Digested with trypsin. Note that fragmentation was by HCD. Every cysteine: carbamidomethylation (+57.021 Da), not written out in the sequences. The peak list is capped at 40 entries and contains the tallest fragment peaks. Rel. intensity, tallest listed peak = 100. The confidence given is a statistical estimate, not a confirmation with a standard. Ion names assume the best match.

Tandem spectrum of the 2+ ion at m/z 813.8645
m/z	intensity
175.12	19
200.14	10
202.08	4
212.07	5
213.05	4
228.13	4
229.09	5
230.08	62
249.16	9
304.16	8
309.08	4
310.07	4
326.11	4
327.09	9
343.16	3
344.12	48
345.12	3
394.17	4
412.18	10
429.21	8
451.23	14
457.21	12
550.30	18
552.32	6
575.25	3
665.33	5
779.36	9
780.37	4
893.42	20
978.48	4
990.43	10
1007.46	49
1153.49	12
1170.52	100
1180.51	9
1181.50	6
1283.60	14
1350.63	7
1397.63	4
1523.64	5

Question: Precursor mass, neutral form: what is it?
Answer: From (m/z − 1.00728) × 2 we get 1625.714 Da.

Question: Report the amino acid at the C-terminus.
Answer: Arginine (R).

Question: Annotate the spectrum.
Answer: 175.12 y1 +R, 304.16 y2 +E, 451.23 y3 +F, 550.30 y4 +V, 665.33 y5 +D, 779.36 y6 +N, 893.42 y7 +N, 1007.46 y8 +N, 1170.52 y9 +Y, 1283.60 y10 +I, 1397.63 y11 +N, 230.08 b2 +ND, 344.12 b3 +N, 457.21 b4 +I, 990.43 y8-NH3, 1153.49 y9-NH3, 212.07 b2-H2O, 213.05 b2-NH3, 326.11 b3-H2O, 327.09 b3-NH3, 202.08 a2, 429.21 a4, 200.14 int. NI-CO, 228.13 int. NI, 229.09 int. NN, 343.16 int. DNI

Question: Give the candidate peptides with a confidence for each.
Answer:
#1 NDNIYNNNDVFER 99%

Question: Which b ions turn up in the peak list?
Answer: b2, b3 and b4.

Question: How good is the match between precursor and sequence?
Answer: The calculated m/z equals 813.8608; accordingly, the error equals +4.6 ppm.

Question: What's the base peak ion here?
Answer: The peak at m/z 1170.52 belongs to y9, i.e. the last 9 residues (YNNNDVFER), charge 1+.